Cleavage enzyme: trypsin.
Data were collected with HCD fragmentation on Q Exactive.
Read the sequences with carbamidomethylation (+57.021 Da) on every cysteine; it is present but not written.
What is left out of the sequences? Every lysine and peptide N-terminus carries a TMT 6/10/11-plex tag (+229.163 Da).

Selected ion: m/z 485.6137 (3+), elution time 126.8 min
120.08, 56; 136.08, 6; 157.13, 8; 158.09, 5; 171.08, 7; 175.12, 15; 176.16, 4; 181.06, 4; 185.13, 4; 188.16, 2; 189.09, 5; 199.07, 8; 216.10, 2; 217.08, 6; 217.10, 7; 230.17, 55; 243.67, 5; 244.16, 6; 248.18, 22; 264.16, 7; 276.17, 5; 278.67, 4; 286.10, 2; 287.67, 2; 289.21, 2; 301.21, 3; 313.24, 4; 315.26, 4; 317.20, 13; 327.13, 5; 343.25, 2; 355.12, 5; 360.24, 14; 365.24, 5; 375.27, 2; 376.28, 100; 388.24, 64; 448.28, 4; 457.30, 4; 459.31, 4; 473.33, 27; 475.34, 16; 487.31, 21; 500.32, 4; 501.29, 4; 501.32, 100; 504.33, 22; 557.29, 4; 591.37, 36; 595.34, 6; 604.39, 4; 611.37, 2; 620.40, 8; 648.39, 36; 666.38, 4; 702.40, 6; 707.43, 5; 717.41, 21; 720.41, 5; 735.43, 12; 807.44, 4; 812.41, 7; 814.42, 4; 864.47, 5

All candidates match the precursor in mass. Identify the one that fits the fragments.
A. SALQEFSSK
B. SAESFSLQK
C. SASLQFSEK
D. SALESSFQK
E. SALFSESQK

Answer: E

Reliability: confident, 99%
Annotation:
m/z 376.28: y(1) +K
m/z 504.33: y(2) +Q
m/z 591.37: y(3) +S
m/z 720.41: y(4) +E
m/z 807.44: y(5) +S
m/z 317.20: b(1) +S
m/z 388.24: b(2) +A
m/z 501.32: b(3) +L
m/z 648.39: b(4) +F
m/z 735.43: b(5) +S
m/z 864.47: b(6) +E
m/z 487.31: y(2)-NH3
m/z 244.16: y(2)-NH3++
m/z 287.67: y(3)-NH3++
m/z 702.40: y(4)-H2O
m/z 717.41: b(5)-H2O
m/z 289.21: a(1)
m/z 360.24: a(2)
m/z 473.33: a(3)
m/z 620.40: a(4)
m/z 707.43: a(5)
m/z 157.13: int(AL-CO)
m/z 185.13: int(AL)
m/z 189.09: int(SE-CO)
m/z 199.07: int(SE-H2O)
m/z 216.10: int(SQ)
m/z 217.08: int(SE)
m/z 120.08: imm F
m/z 230.17: intact tag